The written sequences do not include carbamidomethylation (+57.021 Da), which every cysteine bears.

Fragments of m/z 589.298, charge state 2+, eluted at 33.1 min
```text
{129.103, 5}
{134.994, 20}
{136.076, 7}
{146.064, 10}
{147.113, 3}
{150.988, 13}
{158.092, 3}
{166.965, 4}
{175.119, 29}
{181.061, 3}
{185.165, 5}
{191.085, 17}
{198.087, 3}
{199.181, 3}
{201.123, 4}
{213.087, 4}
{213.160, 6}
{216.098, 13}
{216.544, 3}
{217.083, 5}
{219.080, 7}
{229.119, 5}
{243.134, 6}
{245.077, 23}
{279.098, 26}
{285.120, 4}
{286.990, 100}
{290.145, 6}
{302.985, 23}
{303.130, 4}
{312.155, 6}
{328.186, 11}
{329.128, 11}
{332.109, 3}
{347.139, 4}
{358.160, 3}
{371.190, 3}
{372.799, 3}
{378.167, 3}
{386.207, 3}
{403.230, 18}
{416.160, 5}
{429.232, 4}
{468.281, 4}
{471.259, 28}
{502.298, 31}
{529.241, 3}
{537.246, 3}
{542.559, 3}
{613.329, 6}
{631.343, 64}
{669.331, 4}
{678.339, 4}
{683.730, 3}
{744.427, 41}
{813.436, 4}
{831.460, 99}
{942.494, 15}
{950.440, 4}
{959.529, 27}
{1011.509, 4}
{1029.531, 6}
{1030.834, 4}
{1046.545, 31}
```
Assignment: MSQSIEVLDR
Confidence: 99%
Mods: none
Chemical formula: C48H84N14O18S
Monoisotopic mass: 1176.5809 Da
Matched intensity: 59%
Bonds covered: 9 of 9
Source protein: Noelin (OLFM1, Q99784)
Peak annotations: 158.092 (y1-NH3); 175.119 (y1); 185.165 (int VL-CO); 191.085 (a2); 198.087 (int SQ-H2O); 201.123 (int SI); 213.160 (int VL); 216.098 (int SQ); 219.080 (b2); 229.119 (int EV); 243.134 (int IE); 285.120 (int SQS-H2O); 290.145 (y2); 303.130 (int SQS); 328.186 (int VLD); 329.128 (b3-H2O); 347.139 (b3); 386.207 (y3-NH3); 403.230 (y3); 416.160 (b4-H2O); 429.232 (int SIEV); 471.259 (y8-H2O 2+); 502.298 (y4); 529.241 (b5-H2O); 613.329 (y5-H2O); 631.343 (y5); 744.427 (y6); 831.460 (y7); 942.494 (y8-NH3); 1029.531 (y9-NH3); 1046.545 (y9)

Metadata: Material from Homo sapiens was analysed. How were the ions fragmented? By HCD.